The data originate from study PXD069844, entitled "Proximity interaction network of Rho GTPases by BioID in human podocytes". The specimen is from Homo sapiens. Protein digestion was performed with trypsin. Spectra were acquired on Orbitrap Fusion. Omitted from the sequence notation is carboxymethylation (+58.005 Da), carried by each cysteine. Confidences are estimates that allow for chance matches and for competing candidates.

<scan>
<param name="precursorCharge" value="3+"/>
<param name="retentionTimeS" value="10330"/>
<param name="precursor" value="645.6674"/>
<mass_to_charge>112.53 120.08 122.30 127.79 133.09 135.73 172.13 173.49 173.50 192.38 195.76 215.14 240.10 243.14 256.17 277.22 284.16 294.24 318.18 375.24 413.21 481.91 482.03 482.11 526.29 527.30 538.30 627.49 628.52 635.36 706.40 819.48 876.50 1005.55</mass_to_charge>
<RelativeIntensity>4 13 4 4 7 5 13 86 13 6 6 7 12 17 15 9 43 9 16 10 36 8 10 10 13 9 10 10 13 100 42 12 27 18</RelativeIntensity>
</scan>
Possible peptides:
#1 (fo)-AALELFEQEGLAPYLSR: 90%
PTMs: formylation on the N-terminus; Formula: C88H135N21O28; Calculated monoisotopic mass: 1933.9785 Da; Bond coverage: 10 of 16; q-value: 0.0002; Protein match: Bifunctional ligase/repressor BirA (birA, P06709); Residues: 248-264; Protein's organism: Escherichia coli; Neutral mass: 1933.980 Da; Residues the ladder does not order: A1-L3, F6-Q8, L15-R17
Explained peaks: 375.24 y3 +LSR, 538.30 y4 +Y, 635.36 y5 +P, 318.18 y5^2, 706.40 y6 +A, 819.48 y7 +L, 876.50 y8 +G, 1005.55 y9 +E, 284.16 b3 +(fo)-AAL, 413.21 b4 +E, 526.29 b5 +L, 256.17 a3, 215.14 LE-CO internal, 243.14 LE internal, 120.08 imm. F